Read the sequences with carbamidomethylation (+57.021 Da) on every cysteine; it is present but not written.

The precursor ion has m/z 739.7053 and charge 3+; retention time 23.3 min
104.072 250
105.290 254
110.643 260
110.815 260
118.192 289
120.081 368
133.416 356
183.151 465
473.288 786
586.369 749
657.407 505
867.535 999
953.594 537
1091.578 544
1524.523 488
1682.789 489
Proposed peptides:
1. SSLPSQDAM(ox)LCSGPLAIIQGR (0.60)
Precursor neutral mass: 2216.094 Da
Annotation:
y4 473.288
y5 586.369
y6 657.407
y8 867.535

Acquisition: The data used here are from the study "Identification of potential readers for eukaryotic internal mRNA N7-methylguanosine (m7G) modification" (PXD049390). Organism(s): Homo sapiens. Experimental condition: strain: HepG2; material: cell lysate; extract: biotinylated RNA probe streptavidin pull-down; fraction: gel band 03. The protease used was trypsin. The spectra were recorded on Orbitrap Fusion Lumos.